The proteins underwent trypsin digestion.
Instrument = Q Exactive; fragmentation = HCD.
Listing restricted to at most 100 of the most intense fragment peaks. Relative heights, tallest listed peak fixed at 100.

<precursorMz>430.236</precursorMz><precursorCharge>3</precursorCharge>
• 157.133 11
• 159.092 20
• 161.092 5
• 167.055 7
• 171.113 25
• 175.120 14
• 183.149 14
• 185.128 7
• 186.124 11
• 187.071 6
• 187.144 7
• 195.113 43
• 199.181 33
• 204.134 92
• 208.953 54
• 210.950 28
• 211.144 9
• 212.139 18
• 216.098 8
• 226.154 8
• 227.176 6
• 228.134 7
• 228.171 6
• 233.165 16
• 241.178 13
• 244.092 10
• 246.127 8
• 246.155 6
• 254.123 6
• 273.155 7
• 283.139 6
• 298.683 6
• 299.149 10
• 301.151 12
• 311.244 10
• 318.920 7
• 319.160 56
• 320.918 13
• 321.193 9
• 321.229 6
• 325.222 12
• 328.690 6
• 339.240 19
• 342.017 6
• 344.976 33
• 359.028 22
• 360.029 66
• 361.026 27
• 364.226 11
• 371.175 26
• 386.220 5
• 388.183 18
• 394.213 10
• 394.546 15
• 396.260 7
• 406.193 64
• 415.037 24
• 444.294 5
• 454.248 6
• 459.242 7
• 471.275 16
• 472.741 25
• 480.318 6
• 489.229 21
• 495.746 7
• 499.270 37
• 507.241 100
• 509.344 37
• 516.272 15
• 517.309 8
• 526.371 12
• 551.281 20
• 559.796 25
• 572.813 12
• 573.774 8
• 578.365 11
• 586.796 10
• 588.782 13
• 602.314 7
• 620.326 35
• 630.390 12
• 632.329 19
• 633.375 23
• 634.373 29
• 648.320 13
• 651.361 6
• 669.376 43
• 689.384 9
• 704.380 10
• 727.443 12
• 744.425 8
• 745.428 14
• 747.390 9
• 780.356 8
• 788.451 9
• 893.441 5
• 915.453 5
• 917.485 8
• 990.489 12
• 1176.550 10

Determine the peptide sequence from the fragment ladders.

Precursor m/z 430.236, charge 3+, neutral mass 1287.686 Da.

y series, C-terminal residue first, counted from water plus a proton (19.018):
y2 204.134: +185.116 = a gap that could be G + K
y3 319.160: +115.026 = a mass that would fit D
y4 406.193: +87.033 = S
y5 507.241: +101.048 = T
y6 620.326: +113.085 = L/I
y7 780.356: +160.030 = C(+57.02)
y8 893.441: +113.085 = L/I
y9 990.489: +97.048 = P
The last y ion falls 298.20 short of MH+, which corresponds to a gap, not read here

b ions in order from the N-terminus, measured from a proton (1.007):
b2 171.113: +170.106 = a gap that could be A + V, or G + L/I
b4 396.260: +225.147 = a gap that could be K + P
b5 509.344: +113.084 = L/I
b6 669.376: +160.032 = C(+57.02)

b 171.113 plus y 990.489 differs from the neutral mass plus two protons by 128.10 = K

That gives (170.106 Da)KPLC[Carbamidomethyl]LTS(115.026 Da)(185.116 Da); these steps do not settle the rest. L is written for L/I.

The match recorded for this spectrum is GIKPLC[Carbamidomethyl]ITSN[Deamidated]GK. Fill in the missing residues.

GI accounts for the 170.106 gap (calc. 170.106).
N[Deamidated] accounts for the 115.026 gap (calc. 115.027).
GK accounts for the 185.116 gap (calc. 185.116).
Its calculated mass is 1287.686 Da, and the precursor gives 1287.686.

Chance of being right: 99%
Ions assigned: 507.241: y5, 204.134: y2, 406.193: y4, 319.160: y3, 669.376: b6, 499.270: int(KPLC[Carbamidomethyl]), 509.344: b5, 620.326: y6, 371.175: int(PLC[Carbamidomethyl]), 171.113: b2, 559.796: y10^2, 489.229: y5-18, 551.281: y10-17^2, 339.240: int(IKP), 388.183: y4-18, 301.151: y3-18, 990.489: y9, 186.124: y2-18, 780.356: y7, 396.260: b4, 495.746: y9^2, 602.314: y6-18, 651.361: b6-18, 254.123: y5^2, 893.441: y8